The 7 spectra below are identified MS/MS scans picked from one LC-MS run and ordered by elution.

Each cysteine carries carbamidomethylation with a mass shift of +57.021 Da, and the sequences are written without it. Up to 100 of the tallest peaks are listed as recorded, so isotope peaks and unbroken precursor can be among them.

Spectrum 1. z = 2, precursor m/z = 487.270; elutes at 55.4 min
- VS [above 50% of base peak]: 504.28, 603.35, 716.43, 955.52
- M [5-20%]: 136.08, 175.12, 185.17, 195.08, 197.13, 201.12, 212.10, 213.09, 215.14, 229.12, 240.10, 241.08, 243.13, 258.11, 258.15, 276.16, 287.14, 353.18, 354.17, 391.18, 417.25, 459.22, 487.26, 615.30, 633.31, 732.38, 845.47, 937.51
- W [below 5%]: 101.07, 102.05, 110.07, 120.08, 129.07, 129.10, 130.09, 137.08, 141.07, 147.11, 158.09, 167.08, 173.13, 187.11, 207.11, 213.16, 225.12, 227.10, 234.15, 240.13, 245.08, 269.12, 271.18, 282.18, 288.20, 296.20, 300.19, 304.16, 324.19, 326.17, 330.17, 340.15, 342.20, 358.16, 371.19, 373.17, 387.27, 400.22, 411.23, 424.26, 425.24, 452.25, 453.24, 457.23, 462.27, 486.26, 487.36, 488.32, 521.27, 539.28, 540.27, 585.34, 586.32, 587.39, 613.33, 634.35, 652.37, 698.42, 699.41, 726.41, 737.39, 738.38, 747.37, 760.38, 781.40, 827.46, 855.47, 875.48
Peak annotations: 175.12 = y1+ | 304.16 = y2+ | 417.25 = y3+ | 504.28 = y4+ | 603.35 = y5+ | 716.43 = y6+ | 845.47 = y7+ | 258.11 = b2+ | 371.19 = b3+ | 158.09 = y1-NH3+ | 287.14 = y2-NH3+ | 400.22 = y3-NH3+ | 585.34 = y5-H2O+ | 586.32 = y5-NH3+ | 698.42 = y6-H2O+ | 699.41 = y6-NH3+ | 827.46 = y7-H2O+ | 240.10 = b2-H2O+ | 241.08 = b2-NH3+ | 353.18 = b3-H2O+ | 354.17 = b3-NH3+ | 452.25 = b4-H2O+ | 453.24 = b4-NH3+ | 539.28 = b5-H2O+ | 652.37 = b6-H2O+ | 781.40 = b7-H2O+ | 173.13 = internal SL-CO | 185.17 = internal LV-CO | 187.11 = internal VS | 201.12 = internal SL | 213.16 = internal LV | 282.18 = internal LVS-H2O | 300.19 = internal LVS | 330.17 = internal SLE | 102.05 = imm E
Match: QELVSLER
Reliability: 99%
Looks chimeric with: ELVELDEK [z=2] - 147.11 = y1+ | 243.13 = b2+ | 276.16 = y2+ | 342.20 = b3+ | 391.18 = y3+ | 633.31 = y5+ | 732.38 = y6+

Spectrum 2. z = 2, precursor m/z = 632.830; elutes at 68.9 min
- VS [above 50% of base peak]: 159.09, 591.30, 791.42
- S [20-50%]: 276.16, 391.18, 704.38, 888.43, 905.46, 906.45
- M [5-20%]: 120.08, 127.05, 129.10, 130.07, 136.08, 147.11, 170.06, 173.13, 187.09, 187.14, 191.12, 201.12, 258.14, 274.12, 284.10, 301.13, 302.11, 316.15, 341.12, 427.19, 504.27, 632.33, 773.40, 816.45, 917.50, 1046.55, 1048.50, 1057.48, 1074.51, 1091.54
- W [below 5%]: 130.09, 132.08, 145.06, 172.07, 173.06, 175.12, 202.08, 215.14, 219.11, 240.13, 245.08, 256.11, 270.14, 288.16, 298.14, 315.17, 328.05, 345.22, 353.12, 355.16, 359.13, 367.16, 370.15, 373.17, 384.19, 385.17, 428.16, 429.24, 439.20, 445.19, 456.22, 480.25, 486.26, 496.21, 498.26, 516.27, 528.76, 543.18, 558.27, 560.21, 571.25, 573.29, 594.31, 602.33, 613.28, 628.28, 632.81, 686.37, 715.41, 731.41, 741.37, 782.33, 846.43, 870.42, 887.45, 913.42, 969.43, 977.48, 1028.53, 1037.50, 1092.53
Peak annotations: 175.12 = y1+ | 345.22 = y3+ | 602.33 = y5+ | 715.41 = y6+ | 816.45 = y7+ | 917.50 = y8+ | 1046.55 = y9+ | 219.11 = b2+ | 1028.53 = y9-H2O+ | 191.12 = a2+ | 120.08 = imm F
Match: AFETTLQEGLR
Reliability: 90%
Looks chimeric with: GDWNSLSIDEK [z=2] - 147.11 = y1+ | 173.06 = b2+ | 276.16 = y2+ | 359.13 = b3+ | 391.18 = y3+ | 504.27 = y4+ | 560.21 = b5+ | 591.30 = y5+ | 704.38 = y6+ | 791.42 = y7+ | 905.46 = y8+ | 1091.54 = y9+

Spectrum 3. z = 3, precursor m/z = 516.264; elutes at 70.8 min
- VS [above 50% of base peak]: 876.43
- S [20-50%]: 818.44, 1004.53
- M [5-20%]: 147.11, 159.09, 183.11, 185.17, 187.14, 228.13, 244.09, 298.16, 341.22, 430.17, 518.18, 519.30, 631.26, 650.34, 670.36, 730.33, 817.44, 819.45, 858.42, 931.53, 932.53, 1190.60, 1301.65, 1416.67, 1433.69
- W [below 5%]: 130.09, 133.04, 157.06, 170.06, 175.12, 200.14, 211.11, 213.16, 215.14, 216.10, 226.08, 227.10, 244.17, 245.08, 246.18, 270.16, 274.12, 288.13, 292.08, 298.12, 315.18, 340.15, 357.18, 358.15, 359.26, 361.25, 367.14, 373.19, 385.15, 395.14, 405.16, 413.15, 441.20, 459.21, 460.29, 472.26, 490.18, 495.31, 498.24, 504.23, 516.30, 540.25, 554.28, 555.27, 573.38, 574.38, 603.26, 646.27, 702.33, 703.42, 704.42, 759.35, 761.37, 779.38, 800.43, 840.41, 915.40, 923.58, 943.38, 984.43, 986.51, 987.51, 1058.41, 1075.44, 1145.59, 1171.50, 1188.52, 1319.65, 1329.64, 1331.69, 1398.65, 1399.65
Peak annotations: 147.11 = y1+ | 246.18 = y2+ | 359.26 = y3+ | 519.30 = y4+ | 650.34 = y5+ | 779.38 = y6+ | 876.43 = y7+ | 1004.53 = y8+ | 1190.60 = y9+ | 1319.65 = y10+ | 1433.69 = y11+ | 228.13 = b2+ | 357.18 = b3+ | 1188.52 = b9+ | 130.09 = y1-NH3+ | 761.37 = y6-H2O+ | 858.42 = y7-H2O+ | 986.51 = y8-H2O+ | 987.51 = y8-NH3+ | 1301.65 = y10-H2O+ | 1416.67 = y11-NH3+ | 211.11 = b2-NH3+ | 340.15 = b3-NH3+ | 1171.50 = b9-NH3+ | 200.14 = a2+ | 216.10 = internal NE-CO | 226.08 = internal NE-H2O | 227.10 = internal PE | 244.09 = internal NE | 274.12 = internal CL | 292.08 = internal MC | 315.18 = internal WK | 373.19 = internal CLV | 405.16 = internal MCL | 430.17 = internal NEW | 504.23 = internal MCLV | 518.18 = internal PEMC | 631.26 = internal PEMCL | 730.33 = internal PEMCLV | 133.04 = imm C(cam) | 159.09 = imm W
Match: LNEWKPEMCLVK
Reliability: 99%
Looks chimeric with: VLDELTLTK [z=2] - 213.16 = b2+ | 361.25 = y3+ | 704.42 = y6+ | 819.45 = y7+ | 932.53 = y8+

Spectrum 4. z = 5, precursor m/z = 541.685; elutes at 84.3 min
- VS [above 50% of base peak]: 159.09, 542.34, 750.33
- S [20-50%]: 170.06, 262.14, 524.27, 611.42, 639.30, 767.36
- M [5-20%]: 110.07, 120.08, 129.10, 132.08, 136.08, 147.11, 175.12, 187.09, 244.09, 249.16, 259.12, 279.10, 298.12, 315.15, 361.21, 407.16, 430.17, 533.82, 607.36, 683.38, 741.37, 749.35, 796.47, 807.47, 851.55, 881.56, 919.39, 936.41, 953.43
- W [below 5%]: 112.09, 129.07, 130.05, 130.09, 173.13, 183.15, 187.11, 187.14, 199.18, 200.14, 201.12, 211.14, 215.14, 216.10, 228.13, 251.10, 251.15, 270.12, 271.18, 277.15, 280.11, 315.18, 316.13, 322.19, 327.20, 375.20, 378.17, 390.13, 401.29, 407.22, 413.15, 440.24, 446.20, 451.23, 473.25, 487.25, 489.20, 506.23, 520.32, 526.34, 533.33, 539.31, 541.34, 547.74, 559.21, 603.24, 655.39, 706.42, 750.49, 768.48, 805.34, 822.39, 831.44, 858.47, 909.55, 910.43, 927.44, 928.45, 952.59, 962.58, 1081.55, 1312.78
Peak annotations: 175.12 = y1+ | 440.24 = y3+ | 539.31 = y4+ | 741.37 = y6+ | 927.44 = y7+ | 526.34 = b5+ | 910.43 = y7-NH3+ | 120.08 = b2-H2O++ | 831.44 = b16-NH3++ | 110.07 = imm H | 112.09 = imm R-NH3 | 159.09 = imm W
Match: KQVGIQFPGSLVHESAVWSDVHQR
Reliability: 90%

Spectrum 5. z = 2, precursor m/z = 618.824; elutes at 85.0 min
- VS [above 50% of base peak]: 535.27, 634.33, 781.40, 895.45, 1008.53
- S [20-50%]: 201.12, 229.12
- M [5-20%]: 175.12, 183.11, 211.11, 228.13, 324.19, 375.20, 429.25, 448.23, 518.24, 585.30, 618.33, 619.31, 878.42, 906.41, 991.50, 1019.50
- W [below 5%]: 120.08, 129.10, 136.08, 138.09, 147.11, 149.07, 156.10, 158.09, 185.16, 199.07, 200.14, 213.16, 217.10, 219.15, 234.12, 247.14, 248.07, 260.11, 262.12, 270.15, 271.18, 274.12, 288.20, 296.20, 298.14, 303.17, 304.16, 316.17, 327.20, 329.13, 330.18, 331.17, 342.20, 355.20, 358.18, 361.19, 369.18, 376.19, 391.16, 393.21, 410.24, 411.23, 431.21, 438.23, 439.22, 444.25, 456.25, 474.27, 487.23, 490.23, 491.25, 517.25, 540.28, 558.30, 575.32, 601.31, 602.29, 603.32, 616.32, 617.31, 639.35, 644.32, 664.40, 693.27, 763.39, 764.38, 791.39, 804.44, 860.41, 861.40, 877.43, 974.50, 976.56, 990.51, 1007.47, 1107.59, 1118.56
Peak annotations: 175.12 = y1+ | 288.20 = y2+ | 448.23 = y3+ | 535.27 = y4+ | 634.33 = y5+ | 781.40 = y6+ | 895.45 = y7+ | 1008.53 = y8+ | 1107.59 = y9+ | 229.12 = b2+ | 342.20 = b3+ | 456.25 = b4+ | 603.32 = b5+ | 158.09 = y1-NH3+ | 271.18 = y2-NH3+ | 431.21 = y3-NH3+ | 517.25 = y4-H2O+ | 518.24 = y4-NH3+ | 616.32 = y5-H2O+ | 763.39 = y6-H2O+ | 764.38 = y6-NH3+ | 877.43 = y7-H2O+ | 878.42 = y7-NH3+ | 990.51 = y8-H2O+ | 991.50 = y8-NH3+ | 211.11 = b2-H2O+ | 324.19 = b3-H2O+ | 438.23 = b4-H2O+ | 439.22 = b4-NH3+ | 585.30 = b5-H2O+ | 201.12 = a2+ | 575.32 = a5+ | 185.16 = internal VL-CO | 200.14 = internal LN-CO | 213.16 = internal VL | 219.15 = internal FV-CO | 228.13 = internal LN | 234.12 = internal NF-CO | 247.14 = internal FV | 248.07 = internal SC | 262.12 = internal NF | 274.12 = internal CL | 327.20 = internal VLN | 361.19 = internal NFV | 375.20 = internal LNF | 474.27 = internal VLNF | 120.08 = imm F
Match: EVLNFVSCLR
Reliability: 99%

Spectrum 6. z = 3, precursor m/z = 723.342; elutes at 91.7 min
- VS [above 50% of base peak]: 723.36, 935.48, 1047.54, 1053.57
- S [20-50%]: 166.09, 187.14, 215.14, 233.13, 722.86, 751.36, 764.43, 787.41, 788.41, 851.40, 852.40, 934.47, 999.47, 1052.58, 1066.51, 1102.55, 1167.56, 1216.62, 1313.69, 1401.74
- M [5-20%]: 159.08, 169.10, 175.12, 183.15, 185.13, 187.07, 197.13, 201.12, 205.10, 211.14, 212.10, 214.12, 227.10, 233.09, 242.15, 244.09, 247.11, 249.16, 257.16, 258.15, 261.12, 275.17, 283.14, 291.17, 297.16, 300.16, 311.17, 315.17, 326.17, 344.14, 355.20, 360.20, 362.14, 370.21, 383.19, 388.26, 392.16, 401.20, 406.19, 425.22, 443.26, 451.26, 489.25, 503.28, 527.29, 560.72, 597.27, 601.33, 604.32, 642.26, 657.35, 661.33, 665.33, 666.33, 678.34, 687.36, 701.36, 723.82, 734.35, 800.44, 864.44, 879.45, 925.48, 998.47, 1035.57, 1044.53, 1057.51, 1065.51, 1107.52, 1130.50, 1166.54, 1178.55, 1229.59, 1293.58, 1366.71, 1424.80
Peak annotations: 275.17 = y2+ | 388.26 = y3+ | 503.28 = y4+ | 604.32 = y5+ | 751.36 = y6+ | 864.44 = y7+ | 1107.52 = y9+ | 1178.55 = y10+ | 1293.58 = y11+ | 187.07 = b2+ | 300.16 = b3+ | 401.20 = b4+ | 257.16 = y2-H2O+ | 258.15 = y2-NH3+ | 687.36 = y6-CH4SO+ | 734.35 = y6-NH3+ | 800.44 = y7-CH4SO+ | 1229.59 = y11-CH4SO+ | 383.19 = b4-H2O+ | 159.08 = a2+
Match: DAITMETLDADQIM[Oxidation]TDIQK
Reliability: 90%

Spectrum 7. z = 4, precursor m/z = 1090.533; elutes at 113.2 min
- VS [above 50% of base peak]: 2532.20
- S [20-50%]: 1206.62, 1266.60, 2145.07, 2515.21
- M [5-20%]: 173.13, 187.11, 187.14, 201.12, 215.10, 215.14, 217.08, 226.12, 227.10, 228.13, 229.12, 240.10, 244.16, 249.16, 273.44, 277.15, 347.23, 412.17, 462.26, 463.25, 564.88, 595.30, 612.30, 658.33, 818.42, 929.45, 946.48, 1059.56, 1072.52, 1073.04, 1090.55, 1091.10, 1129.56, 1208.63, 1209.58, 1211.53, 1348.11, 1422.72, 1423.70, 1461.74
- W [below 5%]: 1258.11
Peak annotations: 347.23 = y3+ | 462.26 = y4+ | 818.42 = y7+ | 946.48 = y8+ | 1059.56 = y9+ | 1206.62 = y10+ | 1422.72 = y12+ | 215.10 = b2+ | 1208.63 = b11+ | 1072.52 = b20++ | 2532.20 = b23+ | 1266.60 = b23++ | 1348.11 = b24++ | 929.45 = y8-NH3+ | 595.30 = y10-NH3++ | 412.17 = b4-H2O+ | 612.30 = b6-H2O+ | 1461.74 = b14-H2O+ | 2515.21 = b23-NH3+ | 1258.11 = b23-NH3++ | 187.11 = a2+ | 173.13 = internal SL-CO | 187.14 = internal TI-CO | 201.12 = internal SL | 215.14 = internal TI | 217.08 = internal ES | 228.13 = internal NL | 249.16 = internal YL-CO | 277.15 = internal YL | 463.25 = y4+ 13C
Match: DVNTSLLSLHQIGTIHNDANLCDYLESEFLQEQVDSIK
Reliability: 90%

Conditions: Experimental condition: organism: Cuerna striata; material: spermatostyles (pooled from several males); extract: SDS-PAGE gel slice, in-gel tryptic digest; fraction: gel slice 4. Peptides were generated by digestion with trypsin. Spectra were acquired on Orbitrap Fusion Lumos.